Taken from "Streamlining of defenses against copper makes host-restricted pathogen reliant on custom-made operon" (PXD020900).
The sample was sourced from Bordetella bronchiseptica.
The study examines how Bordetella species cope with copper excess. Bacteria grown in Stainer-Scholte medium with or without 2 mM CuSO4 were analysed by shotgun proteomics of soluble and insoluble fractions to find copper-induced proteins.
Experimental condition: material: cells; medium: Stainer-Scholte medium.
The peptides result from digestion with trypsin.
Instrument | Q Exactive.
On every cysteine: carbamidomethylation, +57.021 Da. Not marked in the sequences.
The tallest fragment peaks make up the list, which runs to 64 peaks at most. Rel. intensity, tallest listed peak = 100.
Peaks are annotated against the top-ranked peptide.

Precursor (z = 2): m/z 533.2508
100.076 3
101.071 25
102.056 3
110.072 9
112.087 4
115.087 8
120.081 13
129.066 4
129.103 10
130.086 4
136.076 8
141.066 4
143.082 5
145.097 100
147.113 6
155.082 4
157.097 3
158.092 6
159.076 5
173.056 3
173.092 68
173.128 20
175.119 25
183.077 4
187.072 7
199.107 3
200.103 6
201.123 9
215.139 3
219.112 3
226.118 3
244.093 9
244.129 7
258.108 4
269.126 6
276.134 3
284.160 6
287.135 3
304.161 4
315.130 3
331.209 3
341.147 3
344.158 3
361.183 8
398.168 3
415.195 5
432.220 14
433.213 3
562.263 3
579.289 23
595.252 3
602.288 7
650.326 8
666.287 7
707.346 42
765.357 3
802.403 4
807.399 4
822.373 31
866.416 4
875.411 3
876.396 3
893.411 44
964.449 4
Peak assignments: y1 +R (175.119); y2 +E (304.161); y3 +G (361.183); y4 +A (432.220); y5 +F (579.289); y6 +A (650.326); y7 +G (707.346); y8 +D (822.373); y9 +A (893.411); y10 +A (964.449); b2 +TA (173.092); b3 +A (244.129); y1-NH3 (158.092); y2-NH3 (287.135); y3-NH3 (344.158); y4-NH3 (415.195); y5-NH3 (562.263); b2-H2O (155.082); b3-H2O (226.118); b4-H2O (341.147); b5-H2O (398.168); a2 (145.097); internal-GA-CO (101.071); internal-AA-CO (115.087); internal-GA (129.066); internal-AA (143.082); internal-AD-CO (159.076); internal-DG (173.056); internal-AD (187.072); internal-AF (219.112); internal-ADG (244.093); internal-AAD (258.108); internal-GAF (276.134); internal-AADG (315.130); imm E (102.056); imm R-NH3 (112.087); imm F (120.081)
Call: TAADGAFAGER
ID confidence: 0.99
Modified residues: none
Formula: C44H68N14O17
Precursor error: -1.5 ppm
Share of listed intensity explained: 77%
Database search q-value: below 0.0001
Taxon: Bordetella bronchiseptica
Observed mass: 1064.487 Da
Stretches of unproven order: none